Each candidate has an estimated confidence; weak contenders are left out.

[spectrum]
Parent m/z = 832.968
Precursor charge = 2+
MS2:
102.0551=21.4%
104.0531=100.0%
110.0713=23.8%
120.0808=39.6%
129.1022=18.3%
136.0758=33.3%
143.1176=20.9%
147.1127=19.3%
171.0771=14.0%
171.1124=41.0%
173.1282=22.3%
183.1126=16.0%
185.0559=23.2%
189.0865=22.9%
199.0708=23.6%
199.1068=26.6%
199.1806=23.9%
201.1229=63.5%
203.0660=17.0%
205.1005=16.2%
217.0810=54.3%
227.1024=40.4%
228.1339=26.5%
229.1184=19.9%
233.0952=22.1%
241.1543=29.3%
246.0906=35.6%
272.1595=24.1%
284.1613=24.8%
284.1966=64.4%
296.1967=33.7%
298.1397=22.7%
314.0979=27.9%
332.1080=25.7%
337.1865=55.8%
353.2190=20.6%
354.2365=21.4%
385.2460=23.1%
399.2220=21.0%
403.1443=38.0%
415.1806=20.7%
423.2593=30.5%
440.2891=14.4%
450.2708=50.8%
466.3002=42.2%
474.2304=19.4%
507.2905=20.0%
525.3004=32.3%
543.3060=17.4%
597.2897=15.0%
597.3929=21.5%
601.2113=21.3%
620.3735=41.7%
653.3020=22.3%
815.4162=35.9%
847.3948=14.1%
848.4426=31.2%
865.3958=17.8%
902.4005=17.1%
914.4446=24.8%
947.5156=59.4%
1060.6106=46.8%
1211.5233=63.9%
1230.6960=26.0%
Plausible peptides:
1. IGTYGLLVTVQEMLK	99%
Calculated monoisotopic mass: 1663.9219 Da
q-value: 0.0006
Protein match: Probable 3-hydroxyacyl-CoA dehydrogenase (fadN, O32178)
Location: 213-227
Species: Bacillus subtilis
Residues whose order the peaks leave open: I1-G2, G5-L6, T9-L14
Interpreted peaks:
- 102.0551: Imm-E
- 104.0531: Imm-M
- 129.1022: y1-H2O
- 136.0758: Imm-Y
- 143.1176: a2
- 147.1127: y1
- 171.1124: b2
- 272.1595: b3
- 284.1966: int(GLL)
- 474.2304: b5-H2O
- 848.4426: y7
- 947.5156: y8
- 1060.6106: y9
- 1230.6960: y11

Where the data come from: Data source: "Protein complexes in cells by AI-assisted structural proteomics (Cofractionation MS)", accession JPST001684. Sample species: Bacillus subtilis subsp. subtilis str. 168. Conditions of this sample: strain: 168. Digested with trypsin. The data come from Q Exactive.